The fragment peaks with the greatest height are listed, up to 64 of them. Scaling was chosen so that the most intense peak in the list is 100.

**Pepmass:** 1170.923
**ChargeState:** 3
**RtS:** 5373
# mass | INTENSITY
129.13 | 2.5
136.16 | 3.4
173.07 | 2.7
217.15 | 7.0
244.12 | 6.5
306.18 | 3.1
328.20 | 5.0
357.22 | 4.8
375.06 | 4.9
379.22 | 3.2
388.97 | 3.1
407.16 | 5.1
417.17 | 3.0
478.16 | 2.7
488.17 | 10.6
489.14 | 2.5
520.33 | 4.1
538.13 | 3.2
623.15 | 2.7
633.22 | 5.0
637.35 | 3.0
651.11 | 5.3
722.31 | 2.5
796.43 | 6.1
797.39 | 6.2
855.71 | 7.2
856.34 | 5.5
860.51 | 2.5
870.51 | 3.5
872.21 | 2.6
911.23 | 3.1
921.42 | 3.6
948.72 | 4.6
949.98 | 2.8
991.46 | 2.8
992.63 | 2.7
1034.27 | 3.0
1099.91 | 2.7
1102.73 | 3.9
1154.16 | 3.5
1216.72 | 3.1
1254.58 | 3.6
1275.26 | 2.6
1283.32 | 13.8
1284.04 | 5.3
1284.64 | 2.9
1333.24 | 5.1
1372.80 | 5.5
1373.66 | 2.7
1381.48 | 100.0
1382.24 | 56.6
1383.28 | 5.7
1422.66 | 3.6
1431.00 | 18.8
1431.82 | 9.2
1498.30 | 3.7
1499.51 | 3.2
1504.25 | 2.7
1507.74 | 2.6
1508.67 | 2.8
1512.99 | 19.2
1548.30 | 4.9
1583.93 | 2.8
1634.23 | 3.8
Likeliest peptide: MITAAYVPVPTYHSLFPDSMTSTQPLFPSRR, 0.90
PTMs: none; Elemental formula: C160H244N40O45S2; Monoisotopic mass: 3509.7476 Da; Explained intensity: 40%; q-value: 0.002; Source protein: RNA-binding protein 39 (MGC81970, A0A1L8EMM7); Position in protein: 524-554; Measured neutral mass: 3509.747 Da; Residues the ladder does not order: M1-A4, P8-V9, P10-H13, S14-F16, P17-D18, S19-R31
Interpreted peaks: 1507.74 is y13, 860.51 is y15^2, 1034.27 is y18^2, 1283.32 is y22^2, 1381.48 is y24^2, 1431.00 is y25^2, 417.17 is b4, 488.17 is b5, 328.20 is b3-18, 633.22 is b6-18, 217.15 is a2, 136.16 is Imm-Y, 489.14 is b5 iso1, 1508.67 is y13 iso1

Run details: Sample source (organism): Xenopus laevis. The sample: material: egg extract; extract: biotinylated H3.3 N-terminal tail peptide pull-down, streptavidin beads. The protease used was trypsin. Spectra from Orbitrap Fusion, fragmentation method HCD. Fragment tolerance: 0.5 m/z.